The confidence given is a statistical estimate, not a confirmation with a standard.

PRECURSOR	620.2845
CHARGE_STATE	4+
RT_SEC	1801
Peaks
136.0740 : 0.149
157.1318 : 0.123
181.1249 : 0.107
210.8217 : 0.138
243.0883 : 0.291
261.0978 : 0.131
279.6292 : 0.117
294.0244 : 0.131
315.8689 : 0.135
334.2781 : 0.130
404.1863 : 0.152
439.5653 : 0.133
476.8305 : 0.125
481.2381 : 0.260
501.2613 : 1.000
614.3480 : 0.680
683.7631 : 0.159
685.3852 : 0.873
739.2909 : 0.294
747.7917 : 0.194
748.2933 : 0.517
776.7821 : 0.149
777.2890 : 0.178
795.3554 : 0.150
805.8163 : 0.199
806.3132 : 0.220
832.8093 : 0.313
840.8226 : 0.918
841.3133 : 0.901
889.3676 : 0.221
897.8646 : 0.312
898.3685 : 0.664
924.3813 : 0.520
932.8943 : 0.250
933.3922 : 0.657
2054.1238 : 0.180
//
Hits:
1) KSADVLALADEAGFYFFNGNYK with a calcium ion in place of two protons (+37.947 Da) (unlocalised) | uncertain
Fragment annotation: 501.26 b(5), 840.82 y(14)^2+, 685.39 b(7), 614.35 b(6), 924.38 y(16)-17^2+, 739.29 y(12)-17^2+, 481.24 y(4), 932.89 y(16)^2+, 747.79 y(12)^2+, 795.36 b(15)^2+, 136.07 Imm-Y

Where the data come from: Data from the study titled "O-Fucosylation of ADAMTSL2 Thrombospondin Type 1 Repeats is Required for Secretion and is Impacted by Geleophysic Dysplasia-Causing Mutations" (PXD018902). Species sampled: Mus musculus. The sample: strain: HEK293T (expression host); material: purified recombinant ADAMTSL2-Myc-6xHis protein. Digested with trypsin. Run on Q Exactive, fragmented with HCD.